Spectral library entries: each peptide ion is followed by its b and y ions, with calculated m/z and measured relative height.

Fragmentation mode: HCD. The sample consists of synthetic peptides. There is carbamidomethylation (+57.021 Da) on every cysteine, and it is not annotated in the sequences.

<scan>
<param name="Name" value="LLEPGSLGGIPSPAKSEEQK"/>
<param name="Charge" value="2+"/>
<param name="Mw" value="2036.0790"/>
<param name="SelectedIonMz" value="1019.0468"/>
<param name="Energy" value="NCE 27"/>
<masses>147.113 227.175 275.171 620.289 792.915 824.451 841.441 905.963 916.473 937.535 1100.558 1270.664 1327.685 1681.875</masses>
<heights>3 15 2 2 3 4 100 16 8 12 50 7 14 3</heights>
<assignment>"y1+" "b2+" "y2+" "y5+" "y16++" "b9+" "y17++" "y18++" "y8+" "b10+" "y10+" "y12+" "y13+" "y17+"</assignment>
</scan>

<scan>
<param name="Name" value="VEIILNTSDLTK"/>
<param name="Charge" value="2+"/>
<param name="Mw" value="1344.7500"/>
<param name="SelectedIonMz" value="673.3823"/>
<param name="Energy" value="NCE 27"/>
<masses>147.113 229.118 248.160 342.202 361.245 455.286 476.271 502.785 559.327 563.304 568.370 664.351 778.394 891.478 1004.562 1117.646</masses>
<heights>10 100 5 55 2 26 4 3 9 5 5 14 53 81 48 32</heights>
<assignment>"y1+" "b2+" "y2+" "b3+" "y3+" "b4+" "y4+" "y9++" "y10++" "y5+" "b5+" "y6+" "y7+" "y8+" "y9+" "y10+"</assignment>
</scan>

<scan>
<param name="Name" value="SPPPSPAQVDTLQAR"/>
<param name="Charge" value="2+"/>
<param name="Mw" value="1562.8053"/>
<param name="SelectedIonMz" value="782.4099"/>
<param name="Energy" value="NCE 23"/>
<masses>175.119 185.092 282.145 466.230 588.346 593.315 641.841 690.367 703.373 738.894 1098.590 1185.622 1282.675 1379.728</masses>
<heights>2 14 8 5 3 1 1 100 1 16 8 2 9 19</heights>
<assignment>"y1+" "b2+" "b3+" "b5+" "y5+" "y11++" "y12++" "y13++" "y6+" "y14++" "y10+" "y11+" "y12+" "y13+"</assignment>
</scan>

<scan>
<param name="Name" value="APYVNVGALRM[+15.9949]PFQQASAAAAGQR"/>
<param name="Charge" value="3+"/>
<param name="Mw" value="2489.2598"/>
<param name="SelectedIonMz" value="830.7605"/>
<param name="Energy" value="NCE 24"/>
<masses>169.097 175.119 332.160 360.199 431.229 431.236 502.273 521.296 529.771 545.272 573.310 594.813 644.340 644.347 651.831 701.362 716.874 725.349 731.379 772.399 780.903 802.417 803.399 844.932 859.941 880.451 895.460 923.967 923.971 930.475 959.486 973.505 995.004 1030.523 1030.526 1058.534 1080.061 1161.592 1188.619 1302.655</masses>
<heights>17 4 27 14 27 27 6 2 2 14 12 5 38 38 9 5 4 5 22 4 9 20 22 7 13 5 12 100 100 12 2 25 3 62 62 6 24 14 3 3</heights>
<assignment>"b2+" "y1+" "b3+" "y3+" "b4+" "y4+" "y5+" "b10++" "y11++" "b5+" "y6+" "b11++" "b6+" "y7+" "y13++" "b7+" "b13++" "y14++" "y8+" "b8+" "b14++" "y9+" "y15++" "b15++" "y16++" "b16++" "y17++" "b17++" "y18++" "y10+" "b18++" "y19++" "b19++" "b20++" "y20++" "y11+" "y21++" "y22++" "b11+" "y13+"</assignment>
</scan>

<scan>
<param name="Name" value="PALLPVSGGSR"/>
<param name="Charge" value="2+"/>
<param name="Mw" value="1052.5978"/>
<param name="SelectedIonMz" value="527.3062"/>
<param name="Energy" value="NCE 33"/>
<masses>169.097 175.119 282.181 330.177 376.194 386.719 395.265 463.226 492.318 562.294 659.347 772.431 885.515 956.552</masses>
<heights>33 1 54 4 1 2 7 4 1 3 100 15 15 8</heights>
<assignment>"b2+" "y1+" "b3+" "y7++" "y4+" "y8++" "b4+" "y5+" "b5+" "y6+" "y7+" "y8+" "y9+" "y10+"</assignment>
</scan>